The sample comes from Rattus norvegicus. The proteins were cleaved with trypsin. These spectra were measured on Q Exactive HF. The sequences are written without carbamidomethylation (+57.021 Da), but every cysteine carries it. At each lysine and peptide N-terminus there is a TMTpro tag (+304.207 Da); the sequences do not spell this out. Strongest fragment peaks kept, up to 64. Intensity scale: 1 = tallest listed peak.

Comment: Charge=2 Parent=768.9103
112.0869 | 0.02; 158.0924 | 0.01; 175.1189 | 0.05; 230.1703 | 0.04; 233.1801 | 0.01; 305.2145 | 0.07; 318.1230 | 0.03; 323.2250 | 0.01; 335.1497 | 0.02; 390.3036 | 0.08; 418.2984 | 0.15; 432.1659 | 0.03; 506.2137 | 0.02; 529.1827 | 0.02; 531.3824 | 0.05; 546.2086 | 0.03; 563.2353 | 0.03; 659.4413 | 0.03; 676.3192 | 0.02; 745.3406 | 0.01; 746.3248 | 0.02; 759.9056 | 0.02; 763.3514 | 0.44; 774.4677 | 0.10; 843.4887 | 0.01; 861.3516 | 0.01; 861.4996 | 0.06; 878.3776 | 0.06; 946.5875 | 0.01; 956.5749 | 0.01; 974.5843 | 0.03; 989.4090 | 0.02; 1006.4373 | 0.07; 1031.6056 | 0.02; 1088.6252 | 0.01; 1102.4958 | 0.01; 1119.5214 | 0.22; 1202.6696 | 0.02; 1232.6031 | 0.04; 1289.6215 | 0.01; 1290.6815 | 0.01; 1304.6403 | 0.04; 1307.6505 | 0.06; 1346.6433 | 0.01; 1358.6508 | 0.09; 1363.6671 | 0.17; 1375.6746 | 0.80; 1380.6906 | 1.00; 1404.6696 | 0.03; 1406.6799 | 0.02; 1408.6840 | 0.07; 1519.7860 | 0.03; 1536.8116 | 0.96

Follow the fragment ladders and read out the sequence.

The 2+ precursor at m/z 768.9103 corresponds to a neutral mass of 1535.806 Da.

Start at 19.018 (water plus a proton) and follow the y series from the C-terminus:
y1 175.1189: +156.1011 = R
y2 335.1497: +160.0308 = C(+57.02)
y4 506.2137: +171.0640 = maybe G + N; order not shown
y5 563.2353: +57.0216 = G
y6 676.3192: +113.0839 = L/I
y7 763.3514: +87.0322 = S
y8 878.3776: +115.0262 = D
y9 1006.4373: +128.0597 = Q
y10 1119.5214: +113.0841 = L/I
From the last y ion to the intact peptide (MH+): 417.29 = L/I with the terminal +304.21

b series, reading in from the N-terminus, initial value a proton (1.007):
b1 418.2984: +417.2911 = L/I with the terminal +304.21
b2 531.3824: +113.0840 = L/I
b3 659.4413: +128.0589 = Q
b4 774.4677: +115.0264 = D
b5 861.4996: +87.0319 = S
b6 974.5843: +113.0847 = L/I
b7 1031.6056: +57.0213 = G
b8 1088.6252: +57.0196 = G
b9 1202.6696: +114.0444 = N
Subtract the last b ion from the whole peptide (MH+, less water): 316.13 = maybe C(+57.02) + R; order not shown

The peptide that matches is ILQDSLGGNCR, with a calculated mass of 1535.805 Da. The mass differences alone cannot distinguish L from I.

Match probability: 0.99
Peak assignments:
  112.09 immonium R-NH3
  158.09 y1-NH3
  175.12 y1
  305.21 whole tag
  318.12 y2-NH3
  335.15 y2
  390.30 a1
  418.30 b1
  432.17 y3-NH3
  506.21 y4
  531.38 b2
  546.21 y5-NH3
  563.24 y5
  659.44 b3
  676.32 y6
  745.34 y7-H2O
  746.32 y7-NH3
  759.91 p-H2O^2
  763.35 y7
  774.47 b4
  843.49 b5-H2O
  861.35 y8-NH3
  861.50 b5
  878.38 y8
  946.59 a6
  956.57 b6-H2O
  974.58 b6
  989.41 y9-NH3
  1006.44 y9
  1031.61 b7
  1088.63 b8
  1102.50 y10-NH3
  1119.52 y10
  1202.67 b9
  1536.81 p